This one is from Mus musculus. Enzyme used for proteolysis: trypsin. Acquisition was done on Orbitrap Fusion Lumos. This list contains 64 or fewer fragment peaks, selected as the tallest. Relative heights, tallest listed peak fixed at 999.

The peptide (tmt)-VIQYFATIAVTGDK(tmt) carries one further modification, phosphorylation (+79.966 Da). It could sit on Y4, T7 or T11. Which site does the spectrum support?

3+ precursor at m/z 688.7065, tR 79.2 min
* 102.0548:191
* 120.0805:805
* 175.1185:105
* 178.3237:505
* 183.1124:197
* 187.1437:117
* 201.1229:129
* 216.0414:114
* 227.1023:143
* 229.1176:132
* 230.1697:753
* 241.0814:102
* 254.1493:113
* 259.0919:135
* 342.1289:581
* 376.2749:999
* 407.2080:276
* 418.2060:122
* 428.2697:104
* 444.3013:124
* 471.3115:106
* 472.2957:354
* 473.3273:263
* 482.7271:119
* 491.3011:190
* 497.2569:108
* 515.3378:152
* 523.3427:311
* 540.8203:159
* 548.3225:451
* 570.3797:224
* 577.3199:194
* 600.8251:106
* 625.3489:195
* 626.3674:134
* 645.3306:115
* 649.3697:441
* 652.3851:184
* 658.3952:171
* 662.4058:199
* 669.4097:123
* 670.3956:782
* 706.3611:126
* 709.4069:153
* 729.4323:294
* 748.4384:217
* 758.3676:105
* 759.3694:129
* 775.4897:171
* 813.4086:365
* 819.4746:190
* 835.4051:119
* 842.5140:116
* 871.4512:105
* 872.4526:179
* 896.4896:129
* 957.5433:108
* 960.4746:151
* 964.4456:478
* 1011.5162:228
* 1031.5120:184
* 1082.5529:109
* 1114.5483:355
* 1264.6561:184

The position is Y4, as in (tmt)-VIQY(ph)FATIAVTGDK(tmt). Judged by b4 at 813.4086, b5 at 960.4746 and b6 at 1031.5120, the fit is to Y4 and not to T7. Ion evidence (y4 at 649.3697, y5 at 748.4384 and b4 at 813.4086) fits Y4, not T11.

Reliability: probable, 90%
Marked peaks: y1 (376.2749); imm F (120.0805); tag ion (230.1697); y3 (548.3225); y4 (649.3697); b4 (813.4086); b7-H2O (1114.5483); b3 (570.3797); y5 (748.4384); y2 (491.3011); y6 (819.4746); b6 (1031.5120); b5 (960.4746); imm Y(ph) (216.0414)